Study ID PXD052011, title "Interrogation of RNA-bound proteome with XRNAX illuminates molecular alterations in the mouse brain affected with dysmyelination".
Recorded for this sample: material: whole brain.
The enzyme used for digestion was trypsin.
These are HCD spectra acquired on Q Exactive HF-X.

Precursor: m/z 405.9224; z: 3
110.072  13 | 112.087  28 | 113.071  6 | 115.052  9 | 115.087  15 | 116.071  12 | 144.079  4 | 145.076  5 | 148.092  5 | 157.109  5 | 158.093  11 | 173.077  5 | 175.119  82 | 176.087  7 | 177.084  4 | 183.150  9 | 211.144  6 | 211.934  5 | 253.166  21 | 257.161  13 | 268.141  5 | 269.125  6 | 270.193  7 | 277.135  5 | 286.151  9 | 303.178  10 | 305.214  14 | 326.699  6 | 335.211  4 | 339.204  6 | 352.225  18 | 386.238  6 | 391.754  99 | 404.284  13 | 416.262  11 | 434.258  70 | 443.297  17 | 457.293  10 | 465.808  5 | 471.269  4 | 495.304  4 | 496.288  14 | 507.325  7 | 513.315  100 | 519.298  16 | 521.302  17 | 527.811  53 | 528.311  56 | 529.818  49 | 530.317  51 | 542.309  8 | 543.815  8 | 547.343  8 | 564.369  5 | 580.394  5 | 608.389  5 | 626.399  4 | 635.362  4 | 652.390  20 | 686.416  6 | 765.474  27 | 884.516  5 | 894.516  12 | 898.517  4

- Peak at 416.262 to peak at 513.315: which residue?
  A gap of 97.053 fits proline (P), residue mass 97.053.

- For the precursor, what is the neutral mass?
  Neutral mass: 1214.745 Da; formula: (m/z − 1.00728) × 3.

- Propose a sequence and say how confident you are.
  (+304.21)-EIRPLQR 0.99

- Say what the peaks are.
  175.119 -> y1+, 303.178 -> y2+, 416.262 -> y3+, 513.315 -> y4+, 257.161 -> y4++, 335.211 -> y5++, 391.754 -> y6++, 434.258 -> b1+, 547.343 -> b2+, 352.225 -> b3++, 457.293 -> b5++, 157.109 -> y1-H2O+, 158.093 -> y1-NH3+, 286.151 -> y2-NH3+, 495.304 -> y4-H2O+, 496.288 -> y4-NH3+, 652.390 -> y5-NH3+, 326.699 -> y5-NH3++, 765.474 -> y6-NH3+, 686.416 -> b3-NH3+, 183.150 -> PL-CO internal, 211.144 -> PL internal, 270.193 -> IR internal, 339.204 -> PLQ internal, 112.087 -> imm. R-NH3, 305.214 -> tag ion

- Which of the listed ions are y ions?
  y1, y2, y3, y4, y5 and y6.

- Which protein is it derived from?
  DmX-like protein 1 (Dmxl1, Q6PNC0), residues 1980 to 1986.